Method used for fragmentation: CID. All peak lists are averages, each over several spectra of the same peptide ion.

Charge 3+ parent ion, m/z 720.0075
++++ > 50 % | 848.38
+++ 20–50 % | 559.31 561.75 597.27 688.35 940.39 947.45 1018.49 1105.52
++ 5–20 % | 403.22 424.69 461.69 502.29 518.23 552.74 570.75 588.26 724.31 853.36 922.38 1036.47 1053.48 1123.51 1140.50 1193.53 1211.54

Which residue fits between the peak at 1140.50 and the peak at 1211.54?
That is a gap of 71.04, so it matches alanine (A) (residue mass 71.04).

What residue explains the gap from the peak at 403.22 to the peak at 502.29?
Here the gap is 99.07, a match for valine (V) with its residue mass of 99.07.

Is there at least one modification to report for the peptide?
Yes. Modification entry: carbamidomethylation on C13.

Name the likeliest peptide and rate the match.
EHINTEESLSAVC(+57.02)EGVLDR 0.99

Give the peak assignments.
- y_3, 403.22
- y_4, 502.29
- y_5, 559.31
- y_6, 688.35
- y_7, 848.38
- y_7^2, 424.69
- y_8, 947.45
- y_9, 1018.49
- y_10, 1105.52
- b_6, 724.31
- b_7, 853.36
- b_8, 940.39
- b_9, 1053.48
- b_10, 1140.50
- b_10^2, 570.75
- b_11, 1211.54
- b_8-H2O, 922.38
- b_8-H2O^2, 461.69
- b_9-H2O^2, 518.23
- b_10-H2O^2, 561.75
- b_11-H2O, 1193.53
- b_11-H2O^2, 597.27

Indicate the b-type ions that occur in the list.
b6, b7, b8, b9, b10 and b11.

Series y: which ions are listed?
y3, y4, y5, y6, y7, y8, y9 and y10.